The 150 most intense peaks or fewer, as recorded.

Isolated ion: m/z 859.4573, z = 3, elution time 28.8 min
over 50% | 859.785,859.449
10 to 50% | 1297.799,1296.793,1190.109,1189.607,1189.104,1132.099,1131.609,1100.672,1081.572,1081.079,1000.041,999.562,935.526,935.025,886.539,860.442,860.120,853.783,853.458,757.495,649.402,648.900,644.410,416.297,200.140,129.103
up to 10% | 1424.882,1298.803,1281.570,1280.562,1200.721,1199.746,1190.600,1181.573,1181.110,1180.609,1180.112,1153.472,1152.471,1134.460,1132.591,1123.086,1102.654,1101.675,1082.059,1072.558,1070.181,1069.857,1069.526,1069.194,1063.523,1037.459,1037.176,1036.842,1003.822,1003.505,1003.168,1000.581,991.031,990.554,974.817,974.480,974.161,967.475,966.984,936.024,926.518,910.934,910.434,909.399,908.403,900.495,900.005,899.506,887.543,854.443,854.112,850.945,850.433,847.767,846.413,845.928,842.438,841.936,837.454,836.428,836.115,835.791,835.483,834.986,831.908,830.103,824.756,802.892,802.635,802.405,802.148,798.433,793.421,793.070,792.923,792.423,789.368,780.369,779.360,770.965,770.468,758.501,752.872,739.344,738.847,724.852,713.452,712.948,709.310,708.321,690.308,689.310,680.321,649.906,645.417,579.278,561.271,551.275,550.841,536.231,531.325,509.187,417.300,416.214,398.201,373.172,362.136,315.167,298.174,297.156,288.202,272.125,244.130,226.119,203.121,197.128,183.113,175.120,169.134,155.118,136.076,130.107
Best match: AKDTYEAEEDKPVTLEIIDKIR (99%)
Modified residues: none; Calculated mass: 2575.3381 Da; Precursor mass error: +4.6 ppm; Explained intensity: 50%; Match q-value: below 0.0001; Source protein: Molybdenum cofactor biosynthesis protein:MoeA N-terminal region, domain I and II:MoeA C-terminal, domain IV (MMP0545, Q6LZS8); Protein positions: 63-84; Taxon: Methanococcus maripaludis; Precursor neutral mass: 2575.350 Da; Order taken from the database: A1-K2
Explained peaks: 175.120 (y1 +R), 288.202 (y2 +I), 416.297 (y3 +K), 531.325 (y4 +D), 644.410 (y5 +I), 757.495 (y6 +I), 886.539 (y7 +E), 1100.672 (y9 +TL), 550.841 (y9++), 1199.746 (y10 +V), 1296.793 (y11 +P), 648.900 (y11++), 1424.882 (y12 +K), 712.948 (y12++), 770.468 (y13++ +D), 834.986 (y14++ +E), 899.506 (y15++ +E), 935.025 (y16++ +A), 1081.079 (y18++ +YE), 1131.609 (y19++ +T), 1189.104 (y20++ +D), 200.140 (b2 +AK), 315.167 (b3 +D), 416.214 (b4 +T), 579.278 (b5 +Y), 708.321 (b6 +E), 779.360 (b7 +A), 908.403 (b8 +E), 1037.459 (b9 +E), 1152.471 (b10 +D), 1280.562 (b11 +K), 689.310 (b12++ +P), 738.847 (b13++ +V), 789.368 (b14++ +T), 910.434 (b16++ +LE), 966.984 (b17++ +I), 926.518 (y16-NH3++), 991.031 (y17-NH3++), 1072.558 (y18-NH3++), 1123.086 (y19-NH3++), 1180.112 (y20-H2O++), 183.113 (b2-NH3), 297.156 (b3-H2O), 398.201 (b4-H2O), 561.271 (b5-H2O), 690.308 (b6-H2O), 1134.460 (b10-H2O), 853.458 (parent-H2O+++), 169.134 (PV-CO internal), 197.128 (PV internal), 244.130 (KD internal), 298.174 (PVT internal), 373.172 (EDK internal), 509.187 (DTYE internal), 136.076 (immonium Y), 417.300 (y3 iso1), 645.417 (y5 iso1), 649.402 (y11++ iso1), 649.906 (y11++ iso2), 713.452 (y12++ iso1), 739.344 (b13++ iso1), 758.501 (y6 iso1), 770.965 (y13++ iso1), 780.369 (b7 iso1), 835.483 (y14++ iso1), 887.543 (y7 iso1), 900.005 (y15++ iso1), 909.399 (b8 iso1), 910.934 (b16++ iso1), 935.526 (y16++ iso1), 936.024 (y16++ iso2), 1081.572 (y18++ iso1), 1101.675 (y9 iso1), 1153.472 (b10 iso1), 1180.609 (y20-H2O++ iso1), 1181.110 (y20-H2O++ iso2), 1189.607 (y20++ iso1), 1190.109 (y20++ iso2), 1190.600 (y20++ iso3), 1281.570 (b11 iso1), 1297.799 (y11 iso1), 1298.803 (y11 iso2)

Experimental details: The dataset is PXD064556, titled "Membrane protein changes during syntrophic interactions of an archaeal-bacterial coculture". Species in the dataset: Nitratidesulfovibrio vulgaris str. Hildenborough and Methanococcus maripaludis S2. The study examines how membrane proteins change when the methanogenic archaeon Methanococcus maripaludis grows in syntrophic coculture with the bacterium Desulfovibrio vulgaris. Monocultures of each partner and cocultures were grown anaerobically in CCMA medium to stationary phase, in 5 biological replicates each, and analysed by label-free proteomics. Digestion: trypsin. The peptide ions were fragmented by HCD; the mass spectrometer was Orbitrap Exploris 480.